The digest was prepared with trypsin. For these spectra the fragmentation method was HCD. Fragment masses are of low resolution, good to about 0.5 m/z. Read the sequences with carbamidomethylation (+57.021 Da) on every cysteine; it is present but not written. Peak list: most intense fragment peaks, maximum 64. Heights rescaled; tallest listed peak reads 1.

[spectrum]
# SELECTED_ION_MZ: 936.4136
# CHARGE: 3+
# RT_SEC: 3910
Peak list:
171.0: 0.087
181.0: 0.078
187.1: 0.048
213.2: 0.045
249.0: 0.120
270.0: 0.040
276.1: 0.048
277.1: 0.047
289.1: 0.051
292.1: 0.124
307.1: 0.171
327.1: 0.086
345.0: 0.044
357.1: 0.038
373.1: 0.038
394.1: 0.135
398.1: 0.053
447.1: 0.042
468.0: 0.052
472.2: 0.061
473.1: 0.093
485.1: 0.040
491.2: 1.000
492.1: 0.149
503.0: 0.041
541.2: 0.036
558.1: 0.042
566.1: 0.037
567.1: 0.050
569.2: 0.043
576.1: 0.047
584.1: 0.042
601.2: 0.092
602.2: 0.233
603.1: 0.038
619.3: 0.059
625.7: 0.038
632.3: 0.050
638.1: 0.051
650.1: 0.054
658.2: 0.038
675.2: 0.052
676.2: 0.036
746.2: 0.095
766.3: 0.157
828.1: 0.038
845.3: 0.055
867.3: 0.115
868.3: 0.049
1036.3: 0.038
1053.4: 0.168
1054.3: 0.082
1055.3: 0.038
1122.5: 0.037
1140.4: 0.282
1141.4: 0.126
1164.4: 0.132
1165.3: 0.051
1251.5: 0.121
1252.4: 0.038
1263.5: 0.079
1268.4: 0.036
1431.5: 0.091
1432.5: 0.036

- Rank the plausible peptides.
  AVEGDNCVFDGVIYQSGETFQPSCK - confident

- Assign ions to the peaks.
  171.0 [b2], 289.1 [y2-H2O], 307.1 [y2], 357.1 [b4], 394.1 [y3], 472.2 [b5], 473.1 [y4-H2O], 491.2 [y4], 492.1 [y4 13C], 569.2 [b6-NH3], 601.2 [y5-H2O], 602.2 [y5-NH3], 603.1 [y5-NH3 13C], 619.3 [y5], 632.3 [b12^2], 746.2 [b7], 766.3 [y6], 845.3 [b8], 867.3 [y7], 868.3 [y7 13C], 1053.4 [y9], 1054.3 [y9 13C], 1122.5 [y10-H2O], 1140.4 [y10], 1141.4 [y10 13C], 1164.4 [b11], 1165.3 [b11 13C], 1251.5 [y11-NH3 or b23^2], 1263.5 [b12], 1268.4 [y11], 1431.5 [y12], 1432.5 [y12 13C]

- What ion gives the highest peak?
  The ion y4 accounts for m/z 491.2: the last 4 residues (PSCK), charge 1+.

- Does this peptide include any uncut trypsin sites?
  The peptide contains none.

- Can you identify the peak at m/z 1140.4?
  The identity of the m/z 1140.4 peak is y10: the last 10 residues (SGETFQPSCK), charge 1+.